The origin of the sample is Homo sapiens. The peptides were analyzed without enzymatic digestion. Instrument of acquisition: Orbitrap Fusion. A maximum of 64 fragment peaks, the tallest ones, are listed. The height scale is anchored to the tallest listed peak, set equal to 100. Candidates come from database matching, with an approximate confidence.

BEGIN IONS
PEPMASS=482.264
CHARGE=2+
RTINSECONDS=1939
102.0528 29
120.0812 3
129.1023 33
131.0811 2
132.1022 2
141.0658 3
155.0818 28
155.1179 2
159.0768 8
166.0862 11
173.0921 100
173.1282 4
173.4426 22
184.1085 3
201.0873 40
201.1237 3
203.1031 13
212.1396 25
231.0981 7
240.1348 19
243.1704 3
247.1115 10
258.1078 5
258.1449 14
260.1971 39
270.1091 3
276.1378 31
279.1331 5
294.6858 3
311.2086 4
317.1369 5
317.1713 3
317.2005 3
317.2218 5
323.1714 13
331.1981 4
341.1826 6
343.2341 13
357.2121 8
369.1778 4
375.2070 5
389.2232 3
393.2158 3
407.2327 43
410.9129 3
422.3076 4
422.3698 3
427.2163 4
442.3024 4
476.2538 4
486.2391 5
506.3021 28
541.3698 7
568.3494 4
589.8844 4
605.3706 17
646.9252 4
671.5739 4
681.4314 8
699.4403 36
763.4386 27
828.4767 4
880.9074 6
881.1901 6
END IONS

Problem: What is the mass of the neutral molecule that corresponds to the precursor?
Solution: Neutral mass = 2 × (m/z − 1.00728) = 962.513 Da.

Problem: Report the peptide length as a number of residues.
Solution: It contains 9 residues.

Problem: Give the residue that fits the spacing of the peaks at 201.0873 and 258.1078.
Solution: The distance between the peaks is 57.0205, which fits the residue mass of glycine (G), 57.0215.

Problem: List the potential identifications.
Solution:
- AEGTVVM[Oxidation]KL | 0.99

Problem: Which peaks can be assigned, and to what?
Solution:
a2: 173.0921
y3: 407.2327
b2: 201.0873
y2: 260.1971
y7-CH4SO: 699.4403
y4: 506.3021
y7: 763.4386
internal-GTV-H2O: 240.1348
y5: 605.3706
internal-GTV: 258.1449
y3-CH4SO: 343.2341
internal-GTVV: 357.2121
y5-CH4SO: 541.3698
internal-VM[Oxidation]K: 375.2070
b3: 258.1078
y4-CH4SO: 442.3024
y2-NH3: 243.1704
y3-H2O: 389.2232
y1: 132.1022

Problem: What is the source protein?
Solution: Dynein regulatory complex subunit 4 (GAS8, O95995), residues 118 to 126.

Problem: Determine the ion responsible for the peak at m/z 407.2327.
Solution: At m/z 407.2327 the ion is y3, which denotes the last 3 residues (MKL), charge 1+.

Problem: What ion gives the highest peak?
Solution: What appears at m/z 173.0921 is a2, namely the first 2 residues (AE), charge 1+, minus CO.

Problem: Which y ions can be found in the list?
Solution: y1, y2, y3, y4, y5 and y7.